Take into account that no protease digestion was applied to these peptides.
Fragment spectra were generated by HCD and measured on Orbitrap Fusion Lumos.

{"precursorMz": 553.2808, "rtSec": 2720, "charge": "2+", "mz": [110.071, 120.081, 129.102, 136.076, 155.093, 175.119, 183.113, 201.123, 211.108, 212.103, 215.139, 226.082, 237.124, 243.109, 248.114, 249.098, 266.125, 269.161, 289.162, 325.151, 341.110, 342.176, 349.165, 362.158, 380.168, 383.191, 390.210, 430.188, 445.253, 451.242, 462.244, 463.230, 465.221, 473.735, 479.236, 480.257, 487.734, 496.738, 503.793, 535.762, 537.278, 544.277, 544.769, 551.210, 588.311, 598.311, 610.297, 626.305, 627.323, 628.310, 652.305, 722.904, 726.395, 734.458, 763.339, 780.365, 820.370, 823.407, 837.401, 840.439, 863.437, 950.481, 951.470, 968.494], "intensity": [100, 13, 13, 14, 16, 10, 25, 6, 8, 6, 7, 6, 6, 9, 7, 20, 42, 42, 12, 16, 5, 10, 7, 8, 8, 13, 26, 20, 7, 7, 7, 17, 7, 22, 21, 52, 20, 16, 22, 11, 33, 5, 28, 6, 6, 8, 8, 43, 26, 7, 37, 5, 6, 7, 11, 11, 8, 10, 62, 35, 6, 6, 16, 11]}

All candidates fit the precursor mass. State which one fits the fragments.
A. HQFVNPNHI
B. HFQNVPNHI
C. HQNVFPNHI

Which one? C, HQNVFPNHI. In terms of matched b and y ions, the counts are 8 for A, 6 for B and 12 for C.

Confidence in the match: very high, 99%
Marked peaks:
* 269.161 = y2
* 480.257 = y4
* 627.323 = y5
* 726.395 = y6
* 840.439 = y7
* 968.494 = y8
* 266.125 = b2
* 380.168 = b3
* 479.236 = b4
* 626.305 = b5
* 837.401 = b7
* 487.734 = b8(2+)
* 462.244 = y4-H2O
* 463.230 = y4-NH3
* 610.297 = y5-NH3
* 823.407 = y7-NH3
* 951.470 = y8-NH3
* 248.114 = b2-H2O
* 249.098 = b2-NH3
* 362.158 = b3-H2O
* 820.370 = b7-NH3
* 451.242 = a4
* 598.311 = a5
* 544.277 = precursor-H2O(2+)
* 544.769 = precursor-NH3(2+)
* 212.103 = internal-PN
* 243.109 = internal-QN
* 342.176 = internal-QNV
* 110.071 = imm H
* 120.081 = imm F